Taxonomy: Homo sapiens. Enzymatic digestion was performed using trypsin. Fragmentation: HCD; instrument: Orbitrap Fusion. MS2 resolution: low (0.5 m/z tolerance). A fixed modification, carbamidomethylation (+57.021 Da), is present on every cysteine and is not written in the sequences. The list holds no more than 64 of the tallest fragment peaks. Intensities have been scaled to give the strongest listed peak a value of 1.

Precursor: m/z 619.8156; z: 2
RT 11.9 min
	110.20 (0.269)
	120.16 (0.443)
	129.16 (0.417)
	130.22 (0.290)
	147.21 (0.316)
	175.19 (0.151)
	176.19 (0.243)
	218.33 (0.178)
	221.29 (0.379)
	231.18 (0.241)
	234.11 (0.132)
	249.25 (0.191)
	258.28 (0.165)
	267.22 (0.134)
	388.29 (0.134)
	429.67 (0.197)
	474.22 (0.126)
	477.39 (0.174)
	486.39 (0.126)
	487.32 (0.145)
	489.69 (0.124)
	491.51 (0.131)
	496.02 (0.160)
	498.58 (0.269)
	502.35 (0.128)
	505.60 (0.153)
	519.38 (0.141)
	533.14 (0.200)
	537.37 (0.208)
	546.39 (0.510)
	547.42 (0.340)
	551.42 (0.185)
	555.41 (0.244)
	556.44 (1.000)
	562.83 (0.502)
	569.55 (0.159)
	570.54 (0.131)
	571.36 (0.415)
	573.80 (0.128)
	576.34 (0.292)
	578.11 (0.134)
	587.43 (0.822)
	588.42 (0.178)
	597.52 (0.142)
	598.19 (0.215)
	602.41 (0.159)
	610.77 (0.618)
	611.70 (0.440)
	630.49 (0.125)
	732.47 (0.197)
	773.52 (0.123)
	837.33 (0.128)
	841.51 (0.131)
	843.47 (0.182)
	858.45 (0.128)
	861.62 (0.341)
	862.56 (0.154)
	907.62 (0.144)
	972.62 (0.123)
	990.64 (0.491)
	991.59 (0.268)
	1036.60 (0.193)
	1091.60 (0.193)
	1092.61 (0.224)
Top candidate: FTEEDKTAVAK (prob. 99%)
PTMs: none
Chemical formula: C54H87N13O20
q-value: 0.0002
Stretches of unproven order: D5-T7, A8-V9
Fragment annotation: 147.21 y1, 218.33 y2, 388.29 y4, 732.47 y7, 861.62 y8, 990.64 y9, 496.02 y9 2+, 1091.60 y10, 546.39 y10 2+, 249.25 b2, 1092.61 b10, 129.16 y1-H2O, 972.62 y9-H2O, 231.18 b2-H2O, 221.29 a2, 610.77 parent-H2O 2+, 862.56 y8 iso1, 991.59 y9 iso1